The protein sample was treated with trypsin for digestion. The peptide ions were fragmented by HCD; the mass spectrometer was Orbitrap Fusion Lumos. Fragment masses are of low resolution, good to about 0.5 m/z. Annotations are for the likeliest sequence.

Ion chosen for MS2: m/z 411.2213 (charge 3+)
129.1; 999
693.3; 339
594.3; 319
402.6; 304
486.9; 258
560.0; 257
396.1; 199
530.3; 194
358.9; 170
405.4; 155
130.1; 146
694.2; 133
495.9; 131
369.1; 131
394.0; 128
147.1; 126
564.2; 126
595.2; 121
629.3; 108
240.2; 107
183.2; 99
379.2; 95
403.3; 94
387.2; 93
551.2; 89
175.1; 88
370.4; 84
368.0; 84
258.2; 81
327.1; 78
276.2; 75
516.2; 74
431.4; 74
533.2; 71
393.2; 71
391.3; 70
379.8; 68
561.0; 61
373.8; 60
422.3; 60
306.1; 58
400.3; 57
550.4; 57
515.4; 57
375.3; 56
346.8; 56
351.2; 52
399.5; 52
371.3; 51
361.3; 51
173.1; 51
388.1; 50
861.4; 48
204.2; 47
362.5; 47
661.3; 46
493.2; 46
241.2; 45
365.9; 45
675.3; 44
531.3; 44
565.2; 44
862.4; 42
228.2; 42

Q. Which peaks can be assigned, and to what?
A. y1 (147.1) | y2 (204.2) | y6 (629.3) | y11²⁺ (560.0) | b4 (387.2) | y1-H2O (129.1) | b2-H2O (183.2) | b4-H2O (369.1) | a2 (173.1) | y7²⁺ or b7²⁺ (358.9) | p-H2O³⁺ (405.4)

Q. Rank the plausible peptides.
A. ISVSESLQPSGK
Probability correct: 95%
Lower-ranked matches: -

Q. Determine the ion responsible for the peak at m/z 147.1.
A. m/z 147.1 is assigned as y1, that is, the last residue (K), charge 1+.